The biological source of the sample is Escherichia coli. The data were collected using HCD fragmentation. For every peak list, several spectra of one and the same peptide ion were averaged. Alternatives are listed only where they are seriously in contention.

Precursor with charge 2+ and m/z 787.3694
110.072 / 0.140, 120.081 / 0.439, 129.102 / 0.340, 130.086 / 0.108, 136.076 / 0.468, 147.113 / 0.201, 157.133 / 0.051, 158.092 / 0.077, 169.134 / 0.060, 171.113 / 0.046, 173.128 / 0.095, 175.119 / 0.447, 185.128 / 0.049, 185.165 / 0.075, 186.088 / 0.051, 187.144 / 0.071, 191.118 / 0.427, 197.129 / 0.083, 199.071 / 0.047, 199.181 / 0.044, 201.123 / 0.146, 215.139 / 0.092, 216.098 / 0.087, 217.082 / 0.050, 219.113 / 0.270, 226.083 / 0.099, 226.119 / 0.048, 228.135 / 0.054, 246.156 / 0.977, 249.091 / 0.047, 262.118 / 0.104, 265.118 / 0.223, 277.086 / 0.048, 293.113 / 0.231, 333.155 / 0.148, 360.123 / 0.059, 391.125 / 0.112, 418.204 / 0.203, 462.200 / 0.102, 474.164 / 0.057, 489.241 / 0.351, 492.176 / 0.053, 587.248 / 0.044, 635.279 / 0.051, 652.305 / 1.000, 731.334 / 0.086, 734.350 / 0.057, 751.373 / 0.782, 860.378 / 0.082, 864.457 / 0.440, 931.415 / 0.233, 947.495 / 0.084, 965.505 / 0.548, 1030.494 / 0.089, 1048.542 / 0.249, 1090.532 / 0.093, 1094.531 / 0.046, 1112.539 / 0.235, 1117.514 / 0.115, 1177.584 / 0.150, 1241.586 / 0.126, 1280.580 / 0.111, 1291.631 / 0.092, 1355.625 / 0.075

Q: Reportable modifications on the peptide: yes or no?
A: Yes, the peptide has oxidation on M5.

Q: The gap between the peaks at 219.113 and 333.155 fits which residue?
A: Observed 114.042, residue mass 114.043, matched to asparagine (N).

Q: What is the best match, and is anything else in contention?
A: {"AFNEM[Oxidation]TLVYAGDAR": "99%"}

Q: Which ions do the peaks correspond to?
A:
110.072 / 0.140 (unknown), 120.081 / 0.439 (Imm-F), 129.102 / 0.340 (unknown), 130.086 / 0.108 (unknown), 136.076 / 0.468 (Imm-Y), 147.113 / 0.201 (unknown), 157.133 / 0.051 (unknown), 158.092 / 0.077 (y1-NH3), 169.134 / 0.060 (unknown), 171.113 / 0.046 (unknown), 173.128 / 0.095 (unknown), 175.119 / 0.447 (y1), 185.128 / 0.049 (unknown), 185.165 / 0.075 (unknown), 186.088 / 0.051 (unknown), 187.144 / 0.071 (internal TL-CO), 191.118 / 0.427 (a2), 197.129 / 0.083 (internal TL-H2O), 199.071 / 0.047 (unknown), 199.181 / 0.044 (unknown), 201.123 / 0.146 (unknown), 215.139 / 0.092 (internal TL), 216.098 / 0.087 (unknown), 217.082 / 0.050 (unknown), 219.113 / 0.270 (b2), 226.083 / 0.099 (unknown), 226.119 / 0.048 (unknown), 228.135 / 0.054 (unknown), 246.156 / 0.977 (y2), 249.091 / 0.047 (internal M[Oxidation]T), 262.118 / 0.104 (internal FN), 265.118 / 0.223 (unknown), 277.086 / 0.048 (internal EM[Oxidation]), 293.113 / 0.231 (unknown), 333.155 / 0.148 (b3), 360.123 / 0.059 (unknown), 391.125 / 0.112 (internal NEM[Oxidation]), 418.204 / 0.203 (y4), 462.200 / 0.102 (b4), 474.164 / 0.057 (unknown), 489.241 / 0.351 (y5), 492.176 / 0.053 (internal NEM[Oxidation]T), 587.248 / 0.044 (unknown), 635.279 / 0.051 (y6-NH3), 652.305 / 1.000 (y6), 731.334 / 0.086 (unknown), 734.350 / 0.057 (y7-NH3), 751.373 / 0.782 (y7), 860.378 / 0.082 (unknown), 864.457 / 0.440 (y8), 931.415 / 0.233 (unknown), 947.495 / 0.084 (y9-H2O), 965.505 / 0.548 (y9), 1030.494 / 0.089 (unknown), 1048.542 / 0.249 (y10-CH4SO), 1090.532 / 0.093 (unknown), 1094.531 / 0.046 (y10-H2O), 1112.539 / 0.235 (y10), 1117.514 / 0.115 (unknown), 1177.584 / 0.150 (y11-CH4SO), 1241.586 / 0.126 (y11), 1280.580 / 0.111 (unknown), 1291.631 / 0.092 (y12-CH4SO), 1355.625 / 0.075 (y12)

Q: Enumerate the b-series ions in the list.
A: b2, b3 and b4.

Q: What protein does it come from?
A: Ornithine carbamoyltransferase subunit I (argI, P04391), residues 153 to 166; it is shared, with other genes numbering 1.

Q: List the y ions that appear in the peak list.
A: y1, y2, y4, y5, y6, y7, y8, y9, y10, y11 and y12.